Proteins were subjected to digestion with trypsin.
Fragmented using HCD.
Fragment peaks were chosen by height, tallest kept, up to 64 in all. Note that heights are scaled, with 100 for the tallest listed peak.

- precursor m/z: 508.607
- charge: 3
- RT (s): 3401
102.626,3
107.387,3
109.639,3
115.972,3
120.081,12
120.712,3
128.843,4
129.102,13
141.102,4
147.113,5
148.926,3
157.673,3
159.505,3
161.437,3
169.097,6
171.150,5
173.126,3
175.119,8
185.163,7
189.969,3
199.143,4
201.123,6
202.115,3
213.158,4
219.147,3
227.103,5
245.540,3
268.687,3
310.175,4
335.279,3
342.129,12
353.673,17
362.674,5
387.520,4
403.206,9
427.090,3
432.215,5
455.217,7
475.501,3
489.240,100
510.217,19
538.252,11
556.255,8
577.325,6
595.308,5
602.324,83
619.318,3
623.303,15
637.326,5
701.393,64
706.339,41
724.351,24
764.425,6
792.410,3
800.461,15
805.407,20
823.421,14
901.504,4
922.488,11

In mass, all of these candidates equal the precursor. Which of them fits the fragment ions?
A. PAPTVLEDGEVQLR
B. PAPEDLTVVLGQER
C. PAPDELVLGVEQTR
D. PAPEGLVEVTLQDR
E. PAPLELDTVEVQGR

Result: B, PAPEDLTVVLGQER. b and y ions that find a matching peak: 4 for A, 13 for B, 5 for C, 2 for D and 2 for E.

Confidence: 99%
Annotation:
141.102 a2
169.097 b2
171.150 int(VV-CO)
175.119 y1
185.163 int(VL-CO)
199.143 int(VV)
201.123 int(TV)
213.158 int(VL)
227.103 int(PE)
342.129 int(PED)
432.215 y3
455.217 int(PEDL)
489.240 y4
510.217 b5
595.308 a6
602.324 y5
623.303 b6
701.393 y6
706.339 b7-H2O
724.351 b7
800.461 y7
805.407 b8-H2O
823.421 b8
901.504 y8
922.488 b9